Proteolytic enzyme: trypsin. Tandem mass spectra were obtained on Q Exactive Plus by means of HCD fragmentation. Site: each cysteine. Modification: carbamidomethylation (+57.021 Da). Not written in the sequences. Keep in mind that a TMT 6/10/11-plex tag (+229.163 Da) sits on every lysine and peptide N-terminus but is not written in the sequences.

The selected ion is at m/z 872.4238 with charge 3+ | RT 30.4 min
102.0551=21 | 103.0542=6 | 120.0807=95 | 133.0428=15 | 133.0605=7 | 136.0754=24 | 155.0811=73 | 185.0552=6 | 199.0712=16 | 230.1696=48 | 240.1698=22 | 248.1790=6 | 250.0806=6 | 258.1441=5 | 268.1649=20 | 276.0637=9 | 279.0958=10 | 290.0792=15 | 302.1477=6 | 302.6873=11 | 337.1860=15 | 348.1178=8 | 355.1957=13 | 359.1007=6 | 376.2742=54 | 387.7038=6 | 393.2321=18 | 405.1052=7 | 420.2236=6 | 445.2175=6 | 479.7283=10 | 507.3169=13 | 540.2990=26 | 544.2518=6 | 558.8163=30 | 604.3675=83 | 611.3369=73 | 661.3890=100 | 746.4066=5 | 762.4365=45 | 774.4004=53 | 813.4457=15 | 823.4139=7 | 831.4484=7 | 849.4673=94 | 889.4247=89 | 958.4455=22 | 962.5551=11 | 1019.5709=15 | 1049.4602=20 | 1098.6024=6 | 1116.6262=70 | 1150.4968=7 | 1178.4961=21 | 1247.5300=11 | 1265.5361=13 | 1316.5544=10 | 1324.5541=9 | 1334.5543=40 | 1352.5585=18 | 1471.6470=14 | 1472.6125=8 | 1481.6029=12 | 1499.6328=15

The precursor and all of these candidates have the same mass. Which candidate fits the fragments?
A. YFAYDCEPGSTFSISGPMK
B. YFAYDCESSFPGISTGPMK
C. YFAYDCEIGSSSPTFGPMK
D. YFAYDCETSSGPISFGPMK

B, namely YFAYDCESSFPGISTGPMK.

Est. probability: 0.99
Matched peaks:
y4 661.3890
immonium F 120.0807
y6 849.4673
b5 889.4247
y3 604.3675
b3 611.3369
int(PG) 155.0811
y9 1116.6262
y1 376.2742
b4 774.4004
tag ion 230.1696
y5 762.4365
b9-H2O 1334.5543
y9++ 558.8163
b2 540.2990
immonium Y 136.0754
immonium E 102.0551
b7 1178.4961
int(PGI) 268.1649
b6 1049.4602
b1 393.2321
b9 1352.5585
y8 1019.5709
immonium C(cam) 133.0428
int(CE) 290.0792
b10 1499.6328
y2 507.3169
b8 1265.5361
int(PGIS) 355.1957
y7 962.5551
b8-H2O 1247.5300
y3++ 302.6873
int(YD) 279.0958
int(DC) 276.0637
int(DCE) 405.1052
a7 1150.4968
int(FPG) 302.1477
a4 746.4066
int(GIS) 258.1441